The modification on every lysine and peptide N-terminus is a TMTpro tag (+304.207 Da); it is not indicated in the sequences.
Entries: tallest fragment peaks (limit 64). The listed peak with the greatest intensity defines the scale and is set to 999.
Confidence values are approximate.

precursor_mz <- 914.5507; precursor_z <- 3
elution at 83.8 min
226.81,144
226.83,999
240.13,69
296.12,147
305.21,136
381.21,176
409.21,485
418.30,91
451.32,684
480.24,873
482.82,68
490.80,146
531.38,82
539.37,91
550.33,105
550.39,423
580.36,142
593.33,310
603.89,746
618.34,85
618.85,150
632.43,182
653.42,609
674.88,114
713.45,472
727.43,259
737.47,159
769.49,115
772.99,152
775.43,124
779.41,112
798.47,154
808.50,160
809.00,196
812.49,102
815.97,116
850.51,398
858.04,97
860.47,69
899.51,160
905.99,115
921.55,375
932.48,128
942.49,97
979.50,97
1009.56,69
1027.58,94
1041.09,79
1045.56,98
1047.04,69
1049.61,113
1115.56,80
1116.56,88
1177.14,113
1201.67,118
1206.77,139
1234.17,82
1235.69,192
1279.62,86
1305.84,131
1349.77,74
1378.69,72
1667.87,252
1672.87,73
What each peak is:
451.32  y1+
580.36  y2+
727.43  y3+
798.47  y4+
899.51  y5+
1027.58  y6+
482.82  b3++
1206.77  b5+
603.89  b5++
1305.84  b6+
653.42  b6++
737.47  b8++
772.99  b9++
808.50  b10++
858.04  b11++
1009.56  y6-H2O+
240.13  internal PAA
305.21  cleaved tag
809.00  b10++ 13C
Ranking:
- KLNIEVPAAAVQTAFQ[Deamidated]K (high)
PTMs: deamidation on Q16
Theoretical neutral mass: 2740.6309 Da
Precursor error: -0.2 ppm
Share of listed intensity explained: 33%
Cleavages seen: 12 of 16
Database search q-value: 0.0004
From protein: Trigger factor (tig, Q6MH01)
Location: 14-30
Neutral mass: 2740.630 Da
Stretches of unproven order: K1-N3, I4-E5, P7-A8

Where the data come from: Digest: trypsin. Acquired on Orbitrap Fusion Lumos.